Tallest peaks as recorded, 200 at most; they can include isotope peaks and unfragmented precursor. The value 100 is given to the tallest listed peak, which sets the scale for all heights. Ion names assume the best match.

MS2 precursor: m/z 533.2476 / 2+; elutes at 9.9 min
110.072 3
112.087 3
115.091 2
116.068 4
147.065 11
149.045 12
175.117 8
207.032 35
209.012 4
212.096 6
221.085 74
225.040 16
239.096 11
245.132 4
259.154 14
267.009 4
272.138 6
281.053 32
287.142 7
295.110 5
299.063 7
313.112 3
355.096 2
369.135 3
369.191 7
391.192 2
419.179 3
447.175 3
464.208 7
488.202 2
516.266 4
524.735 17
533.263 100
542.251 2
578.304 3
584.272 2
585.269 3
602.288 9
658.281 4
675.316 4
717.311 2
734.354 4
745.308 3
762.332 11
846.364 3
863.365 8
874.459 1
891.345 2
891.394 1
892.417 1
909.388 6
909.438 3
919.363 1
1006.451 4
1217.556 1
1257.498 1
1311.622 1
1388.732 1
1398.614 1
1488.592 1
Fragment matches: 175.12 is y_1+ +R, 391.19 is y_3+ +SE, 602.29 is y_5+ +PN, 909.39 is y_7+ +FC(+57.02), 464.21 is b_3+ +RFC(+57.02), 762.33 is b_6+ +PNS, 488.20 is y_4-NH3+, 584.27 is y_5-H2O+, 585.27 is y_5-NH3+, 447.18 is b_3-NH3+, 658.28 is b_5-NH3+, 745.31 is b_6-NH3+, 524.74 is parent-NH3++, 112.09 is R-NH3 immonium
Best candidate: RFC(+57.02)PNSER
Est. probability: 0.98
Molecular formula: C43H68N16O14S | Theoretical neutral mass: 1064.4822 Da | Precursor mass error: -1.4 ppm | Share of listed intensity explained: 16% | Stretches of unproven order: F2-C3, P4-N5

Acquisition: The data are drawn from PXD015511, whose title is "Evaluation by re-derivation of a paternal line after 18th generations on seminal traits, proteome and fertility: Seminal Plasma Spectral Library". The biological material was derived from Oryctolagus cuniculus. Sample conditions: strain: paternal line R; material: seminal plasma; extract: 1D SDS-PAGE gel slices, in-gel trypsin digest. Enzyme used for proteolysis: trypsin. Acquired on TripleTOF 5600.